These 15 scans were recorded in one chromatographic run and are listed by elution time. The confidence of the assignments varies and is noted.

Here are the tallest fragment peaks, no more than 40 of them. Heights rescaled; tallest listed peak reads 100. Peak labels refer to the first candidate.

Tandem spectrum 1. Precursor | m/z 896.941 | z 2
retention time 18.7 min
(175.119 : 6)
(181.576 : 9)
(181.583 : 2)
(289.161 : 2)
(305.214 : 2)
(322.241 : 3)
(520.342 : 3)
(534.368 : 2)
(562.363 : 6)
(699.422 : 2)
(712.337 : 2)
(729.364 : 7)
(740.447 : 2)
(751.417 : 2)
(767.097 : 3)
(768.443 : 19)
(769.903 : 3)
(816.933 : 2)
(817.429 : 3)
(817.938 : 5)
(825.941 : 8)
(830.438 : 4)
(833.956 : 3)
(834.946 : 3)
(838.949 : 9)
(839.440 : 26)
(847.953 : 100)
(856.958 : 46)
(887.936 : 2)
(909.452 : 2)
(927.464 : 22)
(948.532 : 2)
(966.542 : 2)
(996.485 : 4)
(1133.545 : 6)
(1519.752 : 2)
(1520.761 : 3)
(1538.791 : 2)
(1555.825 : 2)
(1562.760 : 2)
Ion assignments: y1 +R 175.119 | y2 +N 289.161 | y6 729.364 | y8 +PT 927.464 | b2 +[+304.2071]-TR 562.363 | b3 +H 699.422 | y6-NH3 712.337 | y8-H2O 909.452 | y9-H3PO4 996.485 | y10-H3PO4 1133.545 | b4-H3PO4 768.443 | b6-H3PO4 966.542 | a2 534.368 | precursor-H3PO4++ 847.953 | precursor-H2O++ 887.936 | whole tag 305.214
Likeliest peptide: [+304.2071]-TRHS[+79.9663]PTPQQSNR 0.99
Formula: C64[13C]7H119N24[15N]2O26P; Cleavages seen: 6 of 11

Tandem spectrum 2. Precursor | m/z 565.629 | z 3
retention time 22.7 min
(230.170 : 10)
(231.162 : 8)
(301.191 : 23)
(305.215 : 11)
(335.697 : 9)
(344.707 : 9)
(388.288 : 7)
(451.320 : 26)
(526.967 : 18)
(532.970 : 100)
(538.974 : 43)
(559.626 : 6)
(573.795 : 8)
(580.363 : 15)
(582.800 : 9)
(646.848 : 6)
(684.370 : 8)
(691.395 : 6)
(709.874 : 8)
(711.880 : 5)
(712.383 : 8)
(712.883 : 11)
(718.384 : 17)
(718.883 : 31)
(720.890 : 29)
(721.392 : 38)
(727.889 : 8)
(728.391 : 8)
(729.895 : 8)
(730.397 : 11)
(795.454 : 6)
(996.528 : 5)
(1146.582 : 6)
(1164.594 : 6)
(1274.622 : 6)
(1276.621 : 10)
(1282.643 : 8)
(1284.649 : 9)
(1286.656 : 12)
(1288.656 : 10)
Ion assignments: y1 +K[+304.2071] 451.320 | y2 +E 580.363 | y4 +SQ 795.454 | y7 +SGG 996.528 | b1++ +[+304.2071]-R 231.162 | y3-NH3 691.395 | b3-H3PO4++ 301.191 | b4-H3PO4++ 344.707 | b9-H3PO4 1146.582 | b9-H3PO4++ 573.795 | precursor-H3PO4+++ 532.970 | precursor-H2O+++ 559.626 | whole tag 305.215
Likeliest peptide: [+304.2071]-RAS[+79.9663]SGGSQEK[+304.2071] 0.98
Formula: C54[13C]14H118N17[15N]4O26P; Cleavages seen: 5 of 9

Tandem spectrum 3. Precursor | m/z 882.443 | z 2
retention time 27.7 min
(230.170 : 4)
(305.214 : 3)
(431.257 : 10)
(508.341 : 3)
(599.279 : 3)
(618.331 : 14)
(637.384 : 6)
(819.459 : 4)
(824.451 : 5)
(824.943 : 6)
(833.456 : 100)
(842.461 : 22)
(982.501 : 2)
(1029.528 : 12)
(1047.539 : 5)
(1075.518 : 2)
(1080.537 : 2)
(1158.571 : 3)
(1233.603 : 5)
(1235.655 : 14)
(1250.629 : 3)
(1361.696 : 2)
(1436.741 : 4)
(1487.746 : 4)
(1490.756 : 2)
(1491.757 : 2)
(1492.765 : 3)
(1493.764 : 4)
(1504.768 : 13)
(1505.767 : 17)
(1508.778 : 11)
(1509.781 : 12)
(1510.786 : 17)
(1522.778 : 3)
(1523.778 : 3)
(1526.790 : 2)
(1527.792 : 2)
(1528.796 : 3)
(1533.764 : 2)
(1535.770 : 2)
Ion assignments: y2 +GK[+304.2071] 508.341 | y3 +E 637.384 | y6 +TED 982.501 | y8 +PR 1235.655 | y8++ 618.331 | b2-H3PO4 431.257 | b7-H3PO4 1029.528 | b8-H3PO4 1158.571 | precursor-H3PO4++ 833.456 | internal PRTED 599.279 | whole tag 305.214
Likeliest peptide: [+304.2071]-GS[+79.9663]PRTEDEGK[+304.2071] 0.90
Formula: C58[13C]14H121N16[15N]4O28P; Cleavages seen: 4 of 9

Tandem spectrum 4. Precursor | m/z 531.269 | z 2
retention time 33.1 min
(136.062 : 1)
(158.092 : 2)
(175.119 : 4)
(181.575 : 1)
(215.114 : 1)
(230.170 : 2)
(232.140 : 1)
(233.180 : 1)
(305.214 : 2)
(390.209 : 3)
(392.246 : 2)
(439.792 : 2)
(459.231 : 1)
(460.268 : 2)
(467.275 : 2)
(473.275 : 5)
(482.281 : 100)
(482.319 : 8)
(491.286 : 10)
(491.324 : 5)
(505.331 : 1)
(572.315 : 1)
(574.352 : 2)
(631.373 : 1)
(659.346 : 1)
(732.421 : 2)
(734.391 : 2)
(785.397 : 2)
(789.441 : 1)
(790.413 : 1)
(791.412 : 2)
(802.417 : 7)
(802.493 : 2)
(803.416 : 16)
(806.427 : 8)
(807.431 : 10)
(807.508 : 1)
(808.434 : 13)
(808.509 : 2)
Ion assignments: y1 +R 175.119 | y2 +G 232.140 | y4 +GT 390.209 | b1 +[+304.2071]-S 392.246 | b2 +L 505.331 | y1-NH3 158.092 | y2-NH3 215.114 | y5-H3PO4 459.231 | y6-H3PO4 572.315 | b3-H3PO4 574.352 | b4-H3PO4 631.373 | b5-H3PO4 732.421 | b6-H3PO4 789.441 | precursor-H3PO4++ 482.281 | whole tag 305.214
Likeliest peptide: [+304.2071]-SLS[+79.9663]GTGR 0.90; else [+304.2071]-SIS[+79.9663]ASGR 0.10
More than one sequence is compatible with the scan.
Formula: C34[13C]7H74N11[15N]2O17P; Cleavages seen: 5 of 6

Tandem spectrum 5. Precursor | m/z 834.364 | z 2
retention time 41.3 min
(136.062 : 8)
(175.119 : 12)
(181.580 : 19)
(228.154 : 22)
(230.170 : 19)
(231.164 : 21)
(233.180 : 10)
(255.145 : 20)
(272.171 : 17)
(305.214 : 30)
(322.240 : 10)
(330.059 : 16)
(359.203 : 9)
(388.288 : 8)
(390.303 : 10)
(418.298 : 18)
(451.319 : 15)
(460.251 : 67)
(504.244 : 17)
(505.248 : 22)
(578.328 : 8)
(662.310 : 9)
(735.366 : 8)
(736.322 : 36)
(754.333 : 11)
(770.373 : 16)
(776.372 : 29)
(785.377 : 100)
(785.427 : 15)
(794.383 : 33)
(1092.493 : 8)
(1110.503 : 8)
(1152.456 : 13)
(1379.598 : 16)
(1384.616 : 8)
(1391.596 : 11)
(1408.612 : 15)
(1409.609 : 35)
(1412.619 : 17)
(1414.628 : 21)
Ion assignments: y1 +R 175.119 | y2 +P 272.171 | y3 +S 359.203 | y4 +T 460.251 | y6 +SD 662.310 | b1 +[+304.2071]-L 418.298 | b2 +C[+57.0215] 578.328 | y2-NH3 255.145 | y11-H3PO4 1152.456 | b8-H3PO4 1110.503 | a1 390.303 | precursor-H3PO4++ 785.377 | whole tag 305.214
Likeliest peptide: [+304.2071]-LC[+57.0215]SSSS[+79.9663]SDTSPR 0.30; else [+304.2071]-LC[+57.0215]SS[+79.9663]SSSDTSPR 0.25; else [+304.2071]-LC[+57.0215]SSS[+79.9663]SSDTSPR 0.20; else [+304.2071]-LC[+57.0215]S[+79.9663]SSSSDTSPR 0.15
Localization is not certain.

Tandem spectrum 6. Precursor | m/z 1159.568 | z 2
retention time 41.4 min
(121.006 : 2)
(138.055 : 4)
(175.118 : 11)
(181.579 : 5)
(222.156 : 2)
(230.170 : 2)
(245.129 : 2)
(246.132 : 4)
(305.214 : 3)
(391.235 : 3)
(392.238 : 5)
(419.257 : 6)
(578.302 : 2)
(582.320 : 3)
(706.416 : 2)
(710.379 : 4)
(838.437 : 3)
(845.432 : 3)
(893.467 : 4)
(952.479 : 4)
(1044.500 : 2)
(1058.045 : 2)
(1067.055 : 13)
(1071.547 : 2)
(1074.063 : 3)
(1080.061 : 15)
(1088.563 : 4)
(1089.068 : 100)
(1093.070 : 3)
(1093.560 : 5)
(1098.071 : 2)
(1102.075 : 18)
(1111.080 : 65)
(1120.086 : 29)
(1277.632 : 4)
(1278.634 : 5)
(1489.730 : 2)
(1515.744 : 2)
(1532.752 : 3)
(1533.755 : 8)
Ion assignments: y1 +R 175.118 | y9 893.467 | y13 1277.632 | y16 +PGT 1532.752 | whole tag 305.214 | y13 isotope 1278.634
Likeliest peptide: [+304.2071]-GTS[+79.9663]RPGTPSAEAASTSSTLR 0.35; else [+304.2071]-GTSRPGT[+79.9663]PSAEAASTSSTLR 0.35; else [+304.2071]-GT[+79.9663]SRPGTPSAEAASTSSTLR 0.20
Localization is not certain.

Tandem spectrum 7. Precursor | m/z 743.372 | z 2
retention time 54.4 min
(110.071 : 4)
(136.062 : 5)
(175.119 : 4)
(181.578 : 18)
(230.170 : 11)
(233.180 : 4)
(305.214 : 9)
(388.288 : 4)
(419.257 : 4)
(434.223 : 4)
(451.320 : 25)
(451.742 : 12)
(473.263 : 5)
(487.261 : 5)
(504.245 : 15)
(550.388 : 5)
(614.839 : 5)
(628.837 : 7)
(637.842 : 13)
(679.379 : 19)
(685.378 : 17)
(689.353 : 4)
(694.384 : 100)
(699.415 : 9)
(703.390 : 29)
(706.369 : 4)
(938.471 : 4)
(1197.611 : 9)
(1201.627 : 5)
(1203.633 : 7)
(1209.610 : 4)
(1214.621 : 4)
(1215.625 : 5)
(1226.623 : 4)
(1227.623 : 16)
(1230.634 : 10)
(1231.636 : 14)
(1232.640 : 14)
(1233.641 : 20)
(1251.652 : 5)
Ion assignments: y7 699.415 | b1 +[+304.2071]-N 419.257 | b4-H3PO4 689.353 | b6-H3PO4++ 451.742 | b7-H3PO4++ 487.261 | b10-H3PO4++ 628.837 | precursor-H3PO4++ 694.384 | whole tag 305.214
Likeliest peptide: [+304.2071]-NNSS[+79.9663]GRAPSVI 0.65; else [+304.2071]-NNS[+79.9663]SGRAPSVI 0.30
Localization is not certain.

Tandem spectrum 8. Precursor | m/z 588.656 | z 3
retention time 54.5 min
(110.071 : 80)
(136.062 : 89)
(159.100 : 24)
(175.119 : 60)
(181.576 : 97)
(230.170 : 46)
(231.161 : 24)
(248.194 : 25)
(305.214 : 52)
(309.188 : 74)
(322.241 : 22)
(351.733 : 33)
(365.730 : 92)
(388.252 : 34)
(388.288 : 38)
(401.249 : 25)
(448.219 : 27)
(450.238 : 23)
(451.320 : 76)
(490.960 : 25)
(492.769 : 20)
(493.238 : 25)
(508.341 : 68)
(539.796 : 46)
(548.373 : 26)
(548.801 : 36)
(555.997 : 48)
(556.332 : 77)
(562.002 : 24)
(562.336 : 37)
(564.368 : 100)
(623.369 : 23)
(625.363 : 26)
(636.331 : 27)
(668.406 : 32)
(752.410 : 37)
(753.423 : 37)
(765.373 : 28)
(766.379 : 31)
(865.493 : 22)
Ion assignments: y1 +K[+304.2071] 451.320 | y2 +G 508.341 | y3 +D 623.369 | y4 +E 752.410 | y5 +I 865.493 | b1++ +[+304.2071]-R 231.161 | b5++ 450.238 | b3-H3PO4++ 309.188 | b4-H3PO4++ 365.730 | b5-H3PO4++ 401.249 | precursor-H3PO4+++ 555.997 | whole tag 305.214 | precursor-H3PO4+++ isotope 556.332
Likeliest peptide: [+304.2071]-RSS[+79.9663]LAIEDGK[+304.2071] 0.85; else [+304.2071]-RS[+79.9663]SLAIEDGK[+304.2071] 0.15
Localization is not certain.
Formula: C60[13C]14H129N16[15N]4O26P; Cleavages seen: 6 of 9

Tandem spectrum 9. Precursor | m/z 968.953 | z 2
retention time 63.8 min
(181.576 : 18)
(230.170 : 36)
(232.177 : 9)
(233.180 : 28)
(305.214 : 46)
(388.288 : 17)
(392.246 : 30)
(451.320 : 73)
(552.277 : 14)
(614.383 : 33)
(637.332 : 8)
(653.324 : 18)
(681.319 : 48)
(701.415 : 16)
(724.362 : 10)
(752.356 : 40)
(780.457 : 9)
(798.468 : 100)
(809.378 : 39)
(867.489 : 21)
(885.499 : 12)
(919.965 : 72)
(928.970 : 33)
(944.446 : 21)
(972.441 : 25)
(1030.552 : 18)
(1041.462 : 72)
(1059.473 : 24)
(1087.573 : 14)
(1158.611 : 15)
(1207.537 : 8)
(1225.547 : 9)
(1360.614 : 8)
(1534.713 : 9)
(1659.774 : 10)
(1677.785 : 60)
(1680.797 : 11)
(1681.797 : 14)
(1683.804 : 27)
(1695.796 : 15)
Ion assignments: y1 +K[+304.2071] 451.320 | y2 +Y 614.383 | y3 +S 701.415 | y4 +P 798.468 | b1 +[+304.2071]-S 392.246 | b2 +C[+57.0215] 552.277 | b3 +E 681.319 | b4 +A 752.356 | b5 +G 809.378 | b6 +Y 972.441 | y4-H2O 780.457 | y5-H3PO4 867.489 | y6-H3PO4 1030.552 | y7-H3PO4 1087.573 | y8-H3PO4 1158.611 | b7-H3PO4 1041.462 | b9-H3PO4 1225.547 | a3 653.324 | a4 724.362 | a6 944.446 | precursor-H3PO4++ 919.965 | whole tag 305.214
Likeliest peptide: [+304.2071]-SC[+57.0215]EAGYS[+79.9663]PSYK[+304.2071] 0.99
Formula: C69[13C]14H128N15[15N]4O29PS; Cleavages seen: 10 of 10

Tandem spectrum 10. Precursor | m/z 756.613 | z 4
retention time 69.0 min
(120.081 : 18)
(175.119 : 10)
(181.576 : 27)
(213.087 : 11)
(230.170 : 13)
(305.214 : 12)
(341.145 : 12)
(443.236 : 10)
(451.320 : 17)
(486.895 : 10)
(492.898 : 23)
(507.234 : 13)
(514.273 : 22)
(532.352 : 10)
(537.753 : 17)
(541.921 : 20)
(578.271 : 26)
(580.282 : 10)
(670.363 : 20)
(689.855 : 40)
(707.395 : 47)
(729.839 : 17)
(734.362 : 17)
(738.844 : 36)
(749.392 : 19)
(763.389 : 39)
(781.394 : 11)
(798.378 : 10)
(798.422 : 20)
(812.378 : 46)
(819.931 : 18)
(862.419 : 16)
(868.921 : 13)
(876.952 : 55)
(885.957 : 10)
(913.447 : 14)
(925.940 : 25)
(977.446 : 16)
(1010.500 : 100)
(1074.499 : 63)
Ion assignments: y1 +R 175.119 | y4 +GM[+15.9949]Q 507.234 | y5 +A 578.271 | y7 +GV 734.362 | y8 +Q 862.419 | y9 +D 977.446 | y10 +P 1074.499 | y10++ 537.753 | b2 +[+304.2071]-AR 532.352 | b7++ 580.282 | b10++ +STE 738.844 | b10+++ 492.898 | b11++ +F 812.378 | b11+++ 541.921 | b12++ +L 868.921 | b13++ +N 925.940 | y4-CH4SO 443.236 | y5-CH4SO 514.273 | y7-CH4SO 670.363 | y8-CH4SO 798.422 | y9-CH4SO 913.447 | y10-CH4SO 1010.500 | b10-H3PO4++ 689.855 | b10-H2O++ 729.839 | b11-H3PO4++ 763.389 | b12-H3PO4++ 819.931 | b13-H3PO4++ 876.952 | internal PD 213.087 | internal PDQ 341.145 | immonium F 120.081 | whole tag 305.214
Likeliest peptide: [+304.2071]-ARPPS[+79.9663]EHSTEFLNVPDQGVAGM[+15.9949]QR 0.90; else [+304.2071]-ARPPSEHS[+79.9663]TEFLNVPDQGVAGM[+15.9949]QR 0.05
Localization is not certain.
Formula: C119[13C]7H201N36[15N]2O44PS; Cleavages seen: 13 of 23

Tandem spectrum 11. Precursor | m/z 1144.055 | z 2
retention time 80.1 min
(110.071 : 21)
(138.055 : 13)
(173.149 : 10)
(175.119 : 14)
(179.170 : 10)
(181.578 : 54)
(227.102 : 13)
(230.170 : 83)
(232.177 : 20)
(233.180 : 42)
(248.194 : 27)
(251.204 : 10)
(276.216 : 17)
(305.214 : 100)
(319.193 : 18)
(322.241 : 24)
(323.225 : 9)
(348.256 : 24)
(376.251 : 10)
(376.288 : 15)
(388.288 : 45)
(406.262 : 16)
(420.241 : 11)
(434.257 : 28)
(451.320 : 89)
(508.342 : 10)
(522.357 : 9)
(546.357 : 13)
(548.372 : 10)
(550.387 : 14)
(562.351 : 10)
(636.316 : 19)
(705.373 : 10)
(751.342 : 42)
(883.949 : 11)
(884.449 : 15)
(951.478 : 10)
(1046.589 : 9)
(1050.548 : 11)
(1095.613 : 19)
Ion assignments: y1 +K[+304.2071] 451.320 | y2 +V 550.387 | b1 +[+304.2071]-T 406.262 | whole tag 305.214
Likeliest peptide: [+304.2071]-TQGS[+79.9663]SM[+15.9949]SVDLESDVK[+304.2071] 0.20; else [+304.2071]-TQGSSM[+15.9949]SVDLES[+79.9663]DVK[+304.2071] 0.15; else [+304.2071]-TQGSS[+79.9663]M[+15.9949]SVDLESDVK[+304.2071] 0.15; else [+304.2071]-TQGSSM[+15.9949]S[+79.9663]VDLESDVK[+304.2071] 0.10
Localization is not certain.

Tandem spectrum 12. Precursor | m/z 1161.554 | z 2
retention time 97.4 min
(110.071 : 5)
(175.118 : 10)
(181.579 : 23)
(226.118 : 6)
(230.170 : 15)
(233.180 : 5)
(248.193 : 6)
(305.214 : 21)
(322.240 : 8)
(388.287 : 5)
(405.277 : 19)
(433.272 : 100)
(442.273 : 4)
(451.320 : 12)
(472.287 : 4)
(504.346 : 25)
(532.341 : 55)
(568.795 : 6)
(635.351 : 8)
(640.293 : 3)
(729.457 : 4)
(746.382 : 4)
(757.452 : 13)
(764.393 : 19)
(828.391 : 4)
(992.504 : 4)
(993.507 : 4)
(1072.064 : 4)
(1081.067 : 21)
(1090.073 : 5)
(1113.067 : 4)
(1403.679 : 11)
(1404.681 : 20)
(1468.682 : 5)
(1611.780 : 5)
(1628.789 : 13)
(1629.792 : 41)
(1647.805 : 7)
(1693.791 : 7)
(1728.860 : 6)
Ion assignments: y1 +R 175.118 | y6 828.391 | b1 +[+304.2071]-Q 433.272 | b2 +V 532.341 | b4 +PQ 757.452 | y4-CH4SO 472.287 | y5-CH4SO 635.351 | y6-CH4SO 764.393 | y8-CH4SO 992.504 | a1 405.277 | a2 504.346 | a4 729.457 | internal PQ 226.118 | whole tag 305.214 | y8-CH4SO isotope 993.507
Likeliest peptide: [+304.2071]-QVPQPSS[+79.9663]ASLDEYTLM[+15.9949]R 0.30; else [+304.2071]-QVPQPS[+79.9663]SASLDEYTLM[+15.9949]R 0.30; else [+304.2071]-QVPQPSSAS[+79.9663]LDEYTLM[+15.9949]R 0.25
Localization is not certain.

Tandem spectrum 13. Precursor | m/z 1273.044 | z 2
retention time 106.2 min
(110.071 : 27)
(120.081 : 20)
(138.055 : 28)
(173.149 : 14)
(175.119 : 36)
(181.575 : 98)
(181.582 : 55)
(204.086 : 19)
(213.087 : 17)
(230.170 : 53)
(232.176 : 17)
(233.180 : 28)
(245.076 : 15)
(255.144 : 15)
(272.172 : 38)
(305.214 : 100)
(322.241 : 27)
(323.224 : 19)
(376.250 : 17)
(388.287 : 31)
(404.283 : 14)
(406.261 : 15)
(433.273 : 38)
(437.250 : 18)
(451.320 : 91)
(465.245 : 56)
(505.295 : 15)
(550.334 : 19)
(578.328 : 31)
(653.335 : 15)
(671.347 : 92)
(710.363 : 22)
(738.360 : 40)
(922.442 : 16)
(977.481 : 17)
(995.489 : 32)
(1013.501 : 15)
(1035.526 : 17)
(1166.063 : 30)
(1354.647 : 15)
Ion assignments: y1 +R 175.119 | y2 +P 272.172 | y6 671.347 | b1 +[+304.2071]-C[+57.0215] 465.245 | b2 +I 578.328 | b3 +C[+57.0215] 738.360 | b5 +PS 922.442 | b6 +L 1035.526 | y2-NH3 255.144 | y6-H2O 653.335 | y10-H3PO4 995.489 | b9-H3PO4 1354.647 | a1 437.250 | a2 550.334 | a3 710.363 | whole tag 305.214
Likeliest peptide: [+304.2071]-C[+57.0215]IC[+57.0215]PSLSYS[+79.9663]PASS[+79.9663]PQSSPR 0.55; else [+304.2071]-C[+57.0215]IC[+57.0215]PSLS[+79.9663]YSPASS[+79.9663]PQSSPR 0.15; else [+304.2071]-C[+57.0215]IC[+57.0215]PSLSYS[+79.9663]PASSPQSS[+79.9663]PR 0.10; else [+304.2071]-C[+57.0215]IC[+57.0215]PSLSYS[+79.9663]PAS[+79.9663]SPQSSPR 0.05
Localization is not certain.

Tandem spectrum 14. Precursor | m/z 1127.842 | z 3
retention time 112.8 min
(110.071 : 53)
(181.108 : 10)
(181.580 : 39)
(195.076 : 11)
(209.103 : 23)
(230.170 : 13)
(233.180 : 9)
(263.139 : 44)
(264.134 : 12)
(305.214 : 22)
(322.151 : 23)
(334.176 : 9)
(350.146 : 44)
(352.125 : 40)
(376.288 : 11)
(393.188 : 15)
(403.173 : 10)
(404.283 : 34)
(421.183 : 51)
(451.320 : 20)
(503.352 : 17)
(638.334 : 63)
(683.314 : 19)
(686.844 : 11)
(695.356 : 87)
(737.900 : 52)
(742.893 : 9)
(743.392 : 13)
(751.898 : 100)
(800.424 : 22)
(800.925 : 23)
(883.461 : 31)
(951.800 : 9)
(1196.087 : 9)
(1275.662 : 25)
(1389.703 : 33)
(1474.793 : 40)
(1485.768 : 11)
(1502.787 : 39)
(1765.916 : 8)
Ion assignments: y2 +PF 263.139 | y3 +A 334.176 | y6 +PDH 683.314 | b1 +[+304.2071]-V 404.283 | b2 +V 503.352 | b10 1275.662 | b10++ 638.334 | b11 +N 1389.703 | b11++ 695.356 | b12 +L 1502.787 | b12++ 751.898 | b13++ +P 800.424 | b11-NH3++ 686.844 | b12-NH3 1485.768 | b12-H2O++ 742.893 | b15-H3PO4 1765.916 | b15-H3PO4++ 883.461 | a1 376.288 | a12 1474.793 | internal HA-CO 181.108 | internal HA 209.103 | internal PDH 350.146 | internal PDHA 421.183 | immonium H 110.071 | whole tag 305.214 | b12-H2O++ isotope 743.392 | b13++ isotope 800.925
Likeliest peptide: [+304.2071]-VVGGRENGSDNLPPS[+79.9663]PGS[+79.9663]GDQTLPDHAPF 0.45; else [+304.2071]-VVGGRENGSDNLPPS[+79.9663]PGSGDQT[+79.9663]LPDHAPF 0.45
Localization is not certain.

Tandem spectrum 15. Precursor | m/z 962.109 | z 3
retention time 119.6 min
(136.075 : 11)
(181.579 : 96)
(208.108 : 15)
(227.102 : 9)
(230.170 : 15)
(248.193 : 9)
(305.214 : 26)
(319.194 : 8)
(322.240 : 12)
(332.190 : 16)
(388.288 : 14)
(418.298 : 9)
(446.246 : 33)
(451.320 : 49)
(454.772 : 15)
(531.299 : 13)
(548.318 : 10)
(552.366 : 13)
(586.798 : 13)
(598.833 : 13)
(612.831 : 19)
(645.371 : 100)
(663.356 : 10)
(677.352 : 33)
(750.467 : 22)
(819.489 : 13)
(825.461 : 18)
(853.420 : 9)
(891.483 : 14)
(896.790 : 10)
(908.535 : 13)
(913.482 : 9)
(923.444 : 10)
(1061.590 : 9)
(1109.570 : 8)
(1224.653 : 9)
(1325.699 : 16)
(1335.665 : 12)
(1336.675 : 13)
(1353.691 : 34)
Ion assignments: y4 548.318 | y5 +P 645.371 | y7 +PT[+79.9663] 923.444 | b3++ +[+304.2071]-RSD 332.190 | b5 +LD 891.483 | b5++ 446.246 | b7 +LG 1061.590 | b7++ 531.299 | b8 +Y 1224.653 | b8++ 612.831 | b9 +E 1353.691 | b9++ 677.352 | y7-H3PO4 825.461 | b9-NH3 1336.675 | b13-H3PO4++ 853.420 | a9 1325.699 | internal EP 227.102 | immonium Y 136.075 | whole tag 305.214
Likeliest peptide: [+304.2071]-RSDLDLGYEPEGS[+79.9663]ASPT[+79.9663]PPYLR 0.65; else [+304.2071]-RSDLDLGYEPEGSAS[+79.9663]PT[+79.9663]PPYLR 0.25
Localization is not certain.

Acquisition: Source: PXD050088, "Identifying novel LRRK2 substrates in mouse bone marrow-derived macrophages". Species of origin: Mus musculus. Conditions of this sample: material: bone marrow-derived macrophages. The sample was digested using trypsin. Instrument: Orbitrap Eclipse; fragmentation: HCD.